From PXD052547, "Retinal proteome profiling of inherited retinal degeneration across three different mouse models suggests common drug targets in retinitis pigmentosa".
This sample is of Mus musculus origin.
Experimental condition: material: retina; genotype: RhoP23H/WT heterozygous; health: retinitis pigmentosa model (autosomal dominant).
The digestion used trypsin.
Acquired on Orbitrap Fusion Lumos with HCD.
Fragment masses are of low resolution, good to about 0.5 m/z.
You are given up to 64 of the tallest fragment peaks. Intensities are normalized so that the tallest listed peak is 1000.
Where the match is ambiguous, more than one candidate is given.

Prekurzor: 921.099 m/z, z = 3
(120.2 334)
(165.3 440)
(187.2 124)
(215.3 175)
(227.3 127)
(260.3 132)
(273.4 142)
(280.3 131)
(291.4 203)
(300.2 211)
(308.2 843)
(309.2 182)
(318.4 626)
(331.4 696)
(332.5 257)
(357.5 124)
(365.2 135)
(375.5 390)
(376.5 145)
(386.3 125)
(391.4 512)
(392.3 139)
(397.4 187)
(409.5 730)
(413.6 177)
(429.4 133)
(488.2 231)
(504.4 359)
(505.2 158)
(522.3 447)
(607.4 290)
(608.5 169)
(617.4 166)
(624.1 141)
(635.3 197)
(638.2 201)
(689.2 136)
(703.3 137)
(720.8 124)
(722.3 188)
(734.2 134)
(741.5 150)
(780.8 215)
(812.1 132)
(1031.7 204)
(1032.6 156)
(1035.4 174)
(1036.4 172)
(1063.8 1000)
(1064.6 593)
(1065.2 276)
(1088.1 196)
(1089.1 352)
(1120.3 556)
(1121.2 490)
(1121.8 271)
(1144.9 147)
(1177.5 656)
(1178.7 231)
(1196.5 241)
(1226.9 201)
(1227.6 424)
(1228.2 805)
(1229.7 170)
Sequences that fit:
#1 FC[Carbamidomethyl]TLLGGTTADAM[Oxidation]C[Carbamidomethyl]PILEFEADRR at M+1	less likely, 35%
Fragment assignments:
ion	m/z
y2	331.4
y6²⁺	397.4
y19²⁺	1063.8
y20²⁺	1120.3
y22²⁺	1227.6
b2	308.2
b3	409.5
b4	522.3
b5	635.3
b7²⁺	375.5
y3-NH3	429.4
b4-H2O	504.4
b5-H2O	617.4
a2	280.3
a5	607.4
y8 or y18²⁺	1035.4
imm F	120.2
b4-H2O+i	505.2